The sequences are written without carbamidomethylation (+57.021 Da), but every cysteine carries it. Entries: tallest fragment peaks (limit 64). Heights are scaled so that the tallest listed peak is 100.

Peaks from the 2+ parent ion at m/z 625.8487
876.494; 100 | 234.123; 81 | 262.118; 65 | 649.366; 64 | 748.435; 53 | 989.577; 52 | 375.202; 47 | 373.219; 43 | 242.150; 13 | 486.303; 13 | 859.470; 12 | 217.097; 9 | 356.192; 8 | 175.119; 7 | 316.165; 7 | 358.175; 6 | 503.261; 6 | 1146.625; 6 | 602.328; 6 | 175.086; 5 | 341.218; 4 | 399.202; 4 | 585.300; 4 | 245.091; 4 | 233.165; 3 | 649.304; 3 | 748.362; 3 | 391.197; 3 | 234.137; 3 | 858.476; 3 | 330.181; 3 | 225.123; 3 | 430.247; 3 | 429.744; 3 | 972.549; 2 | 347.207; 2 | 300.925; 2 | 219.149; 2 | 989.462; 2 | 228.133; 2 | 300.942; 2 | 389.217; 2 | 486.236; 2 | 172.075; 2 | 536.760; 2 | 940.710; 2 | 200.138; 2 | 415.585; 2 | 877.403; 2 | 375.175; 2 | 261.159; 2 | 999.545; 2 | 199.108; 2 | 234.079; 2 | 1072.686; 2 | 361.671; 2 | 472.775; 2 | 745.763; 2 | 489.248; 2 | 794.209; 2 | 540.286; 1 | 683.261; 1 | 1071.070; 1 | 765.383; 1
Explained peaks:
- 175.119: y1
- 373.219: y3
- 486.303: y4
- 649.366: y5
- 748.435: y6
- 876.494: y7
- 989.577: y8
- 262.118: b2
- 375.202: b3
- 503.261: b4
- 602.328: b5
- 356.192: y3-NH3
- 858.476: y7-H2O
- 859.470: y7-NH3
- 429.744: y7-H2O++
- 972.549: y8-NH3
- 245.091: b2-NH3
- 358.175: b3-NH3
- 486.236: b4-NH3
- 585.300: b5-NH3
- 748.362: b6-NH3
- 234.123: a2
- 347.207: a3
- 199.108: internal-PT
- 200.138: internal-QV-CO
- 228.133: internal-QV
- 233.165: internal-FI-CO
- 242.150: internal-IQ
- 261.159: internal-FI
- 341.218: internal-IQV
- 389.217: internal-FIQ
- 391.197: internal-QVY
- 430.247: y7-H2O++ iso1
Suggested sequence: NFIQVYIPTR
Est. probability: 99%
Other possibilities: n/a
Modified residues: none
Formula: C59H91N15O15
Calculated mass: 1249.6819 Da
Mass error: +0.8 ppm
Explained intensity: 89%
Cleavages seen: 7 of 9
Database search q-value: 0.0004
Residues the ladder does not order: N1-F2, P8-T9

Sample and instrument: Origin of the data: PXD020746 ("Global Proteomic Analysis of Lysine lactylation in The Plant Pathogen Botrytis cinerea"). Conditions of this sample: organism: Botrytis cinerea; strain: B05.10; material: mycelium; genotype: wild type; medium: YEPD; extract: anti-lactyllysine enriched tryptic peptides. The peptides come from proteins digested with trypsin. Mass spectrometer: Q Exactive HF. Fragmentation method: HCD.